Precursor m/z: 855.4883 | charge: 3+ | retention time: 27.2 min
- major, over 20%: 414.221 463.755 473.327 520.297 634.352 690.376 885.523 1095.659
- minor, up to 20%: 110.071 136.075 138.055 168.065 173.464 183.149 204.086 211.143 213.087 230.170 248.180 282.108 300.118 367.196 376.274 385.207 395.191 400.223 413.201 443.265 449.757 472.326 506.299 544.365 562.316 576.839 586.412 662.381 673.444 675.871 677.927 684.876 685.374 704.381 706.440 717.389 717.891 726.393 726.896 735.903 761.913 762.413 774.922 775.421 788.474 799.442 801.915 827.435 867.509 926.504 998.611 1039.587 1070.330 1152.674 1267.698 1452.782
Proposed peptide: [TMT6plex]-AFNQHVLLDTTPLPDSIPK[TMT6plex] (very high)
Monoisotopic mass: 2563.4416 Da; Matched intensity: 81%; Cleavages seen: 16 of 18; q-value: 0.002; Species: Chaetomium thermophilum
Fragment assignments:
y1 376.274
y2 473.327
y3 586.412
y4 673.444
y5 788.474
y6 885.523
y6^2 443.265
y7 998.611
y8 1095.659
b3 562.316
b4 690.376
b5 827.435
b5^2 414.221
b6 926.504
b6^2 463.755
b7 1039.587
b7^2 520.297
b8 1152.674
b8^2 576.839
b9 1267.698
b9^2 634.352
b10^2 684.876
y6-H2O 867.509
b10-H2O^2 675.871
b11-H2O^2 726.393
b12-H2O^2 774.922
a4 662.381
a5 799.442
int PL-CO 183.149
int PL 211.143
int PD 213.087
int PDS-H2O 282.108
int PDS 300.118
int LPDS 413.201
imm. H 110.071
intact tag 230.170
b10^2 iso1 685.374
b11-H2O^2 iso1 726.896
b12-H2O^2 iso1 775.421

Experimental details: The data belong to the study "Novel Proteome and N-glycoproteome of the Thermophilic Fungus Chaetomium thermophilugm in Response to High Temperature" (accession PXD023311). The sample was obtained from Thermochaetoides thermophila. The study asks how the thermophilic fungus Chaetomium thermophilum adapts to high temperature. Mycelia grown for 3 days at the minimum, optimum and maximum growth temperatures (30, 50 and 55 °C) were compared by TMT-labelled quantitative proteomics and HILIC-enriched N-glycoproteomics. Recorded for this sample: strain: CGMCC 3.17990; material: mycelium; medium: CCM medium; time: 3 days growth; temperature: 30, 50 and 55 °C mixed in one TMT set; fraction: 9. The protease here was trypsin. Acquisition details: instrument Q Exactive Plus, fragmentation HCD.